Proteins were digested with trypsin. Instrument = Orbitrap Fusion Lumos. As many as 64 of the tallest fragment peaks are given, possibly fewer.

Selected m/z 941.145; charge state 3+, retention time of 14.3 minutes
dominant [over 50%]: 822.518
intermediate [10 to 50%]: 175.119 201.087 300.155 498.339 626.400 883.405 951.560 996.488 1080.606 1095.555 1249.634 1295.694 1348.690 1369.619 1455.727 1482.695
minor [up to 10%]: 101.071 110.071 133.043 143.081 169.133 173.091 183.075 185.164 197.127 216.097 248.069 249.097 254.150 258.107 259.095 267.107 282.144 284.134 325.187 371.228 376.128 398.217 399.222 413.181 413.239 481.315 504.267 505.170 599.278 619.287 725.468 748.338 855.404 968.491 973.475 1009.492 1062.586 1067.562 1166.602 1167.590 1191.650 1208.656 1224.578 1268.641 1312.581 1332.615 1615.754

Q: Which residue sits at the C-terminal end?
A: R (arginine).

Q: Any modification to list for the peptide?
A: Yes, carbamidomethylation on C14.

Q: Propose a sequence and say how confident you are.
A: AAENNVFHLVATVC(+57.02)SQEEPVQPLLR - 99%

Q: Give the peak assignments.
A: y(1)+ 175.119, y(4)+ 498.339, y(5)+ 626.400, y(6)+ 725.468, y(7)+ 822.518, y(8)+ 951.560, y(9)+ 1080.606, y(10)+ 1208.656, y(11)+ 1295.694, y(12)+ 1455.727, b(2)+ 143.081, b(6)+ 599.278, b(8)+ 883.405, b(9)+ 996.488, b(10)+ 1095.555, b(11)+ 1166.602, y(4)-NH3+ 481.315, y(9)-H2O+ 1062.586, b(12)-H2O+ 1249.634, b(13)-H2O+ 1348.690, a(9)+ 968.491, a(10)+ 1067.562, int(PV-CO) 169.133, int(AT) 173.091, int(AE-H2O) 183.075, int(PV) 197.127, int(AE) 201.087, int(SQ) 216.097, int(C(+57.02)S) 248.069, int(QE) 258.107, int(PVQ) 325.187, int(VATV) 371.228, int(C(+57.02)SQ) 376.128, int(FHL) 398.217, int(C(+57.02)SQE) 505.170, immonium Q 101.071, immonium H 110.071, immonium C(cam) 133.043

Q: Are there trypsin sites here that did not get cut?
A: No site was missed.

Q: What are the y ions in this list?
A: y1, y4, y5, y6, y7, y8, y9, y10, y11 and y12.